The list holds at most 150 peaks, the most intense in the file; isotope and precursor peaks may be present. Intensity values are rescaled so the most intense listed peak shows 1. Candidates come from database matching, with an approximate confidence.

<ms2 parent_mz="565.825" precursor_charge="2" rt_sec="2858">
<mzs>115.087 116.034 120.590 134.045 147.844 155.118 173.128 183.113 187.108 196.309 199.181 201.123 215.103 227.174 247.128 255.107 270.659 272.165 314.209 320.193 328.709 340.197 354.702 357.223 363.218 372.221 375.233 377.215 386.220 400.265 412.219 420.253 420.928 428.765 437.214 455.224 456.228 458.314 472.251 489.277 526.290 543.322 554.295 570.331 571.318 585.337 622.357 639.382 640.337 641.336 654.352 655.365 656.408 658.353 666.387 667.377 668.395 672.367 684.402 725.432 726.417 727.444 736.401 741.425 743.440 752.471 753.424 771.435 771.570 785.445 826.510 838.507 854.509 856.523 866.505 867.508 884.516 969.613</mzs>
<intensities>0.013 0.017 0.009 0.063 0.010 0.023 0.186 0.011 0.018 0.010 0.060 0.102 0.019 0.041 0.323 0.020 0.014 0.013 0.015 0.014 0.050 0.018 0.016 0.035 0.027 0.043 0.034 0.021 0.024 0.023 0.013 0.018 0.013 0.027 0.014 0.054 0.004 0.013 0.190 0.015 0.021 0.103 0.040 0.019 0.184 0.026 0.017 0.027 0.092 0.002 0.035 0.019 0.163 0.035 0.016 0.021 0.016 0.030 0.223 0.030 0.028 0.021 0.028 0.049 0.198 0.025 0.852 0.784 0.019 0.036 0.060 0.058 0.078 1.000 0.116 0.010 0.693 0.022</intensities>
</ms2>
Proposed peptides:
- SLRDVISLLD (prob. 0.99)
Calculated monoisotopic mass: 1129.6343 Da
Matched intensity: 82%
Species: Pseudomonas aeruginosa
Neutral mass: 1129.635 Da
Stretches of unproven order: S1-L2
What each peak is: 116.034 y1-H2O | 134.045 y1 | 173.128 a2 | 183.113 b2-H2O | 187.108 internal DV-CO | 199.181 internal LL-CO | 201.123 b2 | 215.103 internal DV | 227.174 internal LL | 247.128 y2 | 314.209 internal ISL | 340.197 b3-NH3 | 357.223 b3 | 377.215 b7-H2O^2 | 386.220 b7^2 | 455.224 b4-NH3 | 456.228 b4-NH3 M+1 | 472.251 b4 | 543.322 a5 | 554.295 b5-NH3 | 571.318 b5 | 656.408 a6 | 666.387 b6-H2O | 667.377 b6-NH3 | 684.402 b6 | 743.440 a7 | 753.424 b7-H2O | 771.435 b7 | 856.523 a8 | 866.505 b8-H2O | 867.508 b8-H2O M+1 | 884.516 b8

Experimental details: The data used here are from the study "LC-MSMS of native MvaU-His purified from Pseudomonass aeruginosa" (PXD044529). The biological material was derived from Pseudomonas aeruginosa PAO1. For digestion, trypsin was used. Recorded on Q Exactive.